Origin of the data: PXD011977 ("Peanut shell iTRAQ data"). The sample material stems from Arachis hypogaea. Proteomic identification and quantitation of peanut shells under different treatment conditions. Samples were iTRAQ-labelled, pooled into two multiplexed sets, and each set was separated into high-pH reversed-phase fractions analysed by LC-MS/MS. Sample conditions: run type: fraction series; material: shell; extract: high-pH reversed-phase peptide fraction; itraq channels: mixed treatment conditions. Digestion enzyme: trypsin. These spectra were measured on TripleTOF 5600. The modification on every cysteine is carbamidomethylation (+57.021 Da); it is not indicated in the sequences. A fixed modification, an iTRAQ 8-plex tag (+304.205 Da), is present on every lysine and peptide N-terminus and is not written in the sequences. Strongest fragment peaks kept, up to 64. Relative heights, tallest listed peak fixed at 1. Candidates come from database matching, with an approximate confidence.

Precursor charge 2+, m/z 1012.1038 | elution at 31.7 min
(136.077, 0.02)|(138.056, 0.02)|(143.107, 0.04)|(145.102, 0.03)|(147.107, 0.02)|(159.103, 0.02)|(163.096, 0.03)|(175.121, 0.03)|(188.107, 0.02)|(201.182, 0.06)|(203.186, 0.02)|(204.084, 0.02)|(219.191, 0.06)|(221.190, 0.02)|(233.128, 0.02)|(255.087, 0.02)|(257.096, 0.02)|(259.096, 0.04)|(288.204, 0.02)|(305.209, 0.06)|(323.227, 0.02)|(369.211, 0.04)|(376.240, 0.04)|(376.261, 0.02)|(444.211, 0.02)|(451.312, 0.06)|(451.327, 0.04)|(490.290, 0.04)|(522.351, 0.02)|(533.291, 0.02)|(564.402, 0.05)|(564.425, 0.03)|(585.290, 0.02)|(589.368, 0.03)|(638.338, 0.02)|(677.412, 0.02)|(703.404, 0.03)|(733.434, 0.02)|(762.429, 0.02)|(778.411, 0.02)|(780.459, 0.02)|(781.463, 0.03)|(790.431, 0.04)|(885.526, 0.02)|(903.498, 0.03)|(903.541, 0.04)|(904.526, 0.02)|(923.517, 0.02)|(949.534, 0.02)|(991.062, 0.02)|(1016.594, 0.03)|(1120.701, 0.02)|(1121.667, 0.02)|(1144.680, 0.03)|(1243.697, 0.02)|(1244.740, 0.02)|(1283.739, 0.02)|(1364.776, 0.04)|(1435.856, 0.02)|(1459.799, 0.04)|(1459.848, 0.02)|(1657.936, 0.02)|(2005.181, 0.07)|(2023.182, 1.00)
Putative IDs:
1. AGGVNSLIQVTDLK (prob. 90%)
Modified residues: only the fixed ones
Chemical formula: C75[13C]14H155N23[15N]2O27
Error: -0.2 ppm
Intensity explained: 16%
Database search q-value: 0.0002
Protein: Patellin-6 (Ahy_A02g006524, A0A445EAN9)
Protein positions: 226-239
Observed mass: 2022.193 Da
Order taken from the database: A1-G3, V10-D12
Peak labels:
(136.077, 0.02) <?>|(138.056, 0.02) <?>|(143.107, 0.04) <?>|(145.102, 0.03) <?>|(147.107, 0.02) <?>|(159.103, 0.02) <?>|(163.096, 0.03) <?>|(175.121, 0.03) <?>|(188.107, 0.02) <?>|(201.182, 0.06) <?>|(203.186, 0.02) <?>|(204.084, 0.02) <?>|(219.191, 0.06) <?>|(221.190, 0.02) <?>|(233.128, 0.02) <?>|(255.087, 0.02) <?>|(257.096, 0.02) <?>|(259.096, 0.04) <?>|(288.204, 0.02) <?>|(305.209, 0.06) <whole tag>|(323.227, 0.02) <?>|(369.211, 0.04) <?>|(376.240, 0.04) <?>|(376.261, 0.02) <?>|(444.211, 0.02) <?>|(451.312, 0.06) <y1>|(451.327, 0.04) <?>|(490.290, 0.04) <b3>|(522.351, 0.02) <?>|(533.291, 0.02) <?>|(564.402, 0.05) <y2>|(564.425, 0.03) <?>|(585.290, 0.02) <?>|(589.368, 0.03) <b4>|(638.338, 0.02) <?>|(677.412, 0.02) <?>|(703.404, 0.03) <b5>|(733.434, 0.02) <?>|(762.429, 0.02) <?>|(778.411, 0.02) <?>|(780.459, 0.02) <?>|(781.463, 0.03) <?>|(790.431, 0.04) <b6>|(885.526, 0.02) <b7-H2O>|(903.498, 0.03) <?>|(903.541, 0.04) <?>|(904.526, 0.02) <?>|(923.517, 0.02) <?>|(949.534, 0.02) <?>|(991.062, 0.02) <?>|(1016.594, 0.03) <b8>|(1120.701, 0.02) <y7>|(1121.667, 0.02) <?>|(1144.680, 0.03) <b9>|(1243.697, 0.02) <?>|(1244.740, 0.02) <?>|(1283.739, 0.02) <?>|(1364.776, 0.04) <?>|(1435.856, 0.02) <?>|(1459.799, 0.04) <b12>|(1459.848, 0.02) <?>|(1657.936, 0.02) <?>|(2005.181, 0.07) <?>|(2023.182, 1.00) <?>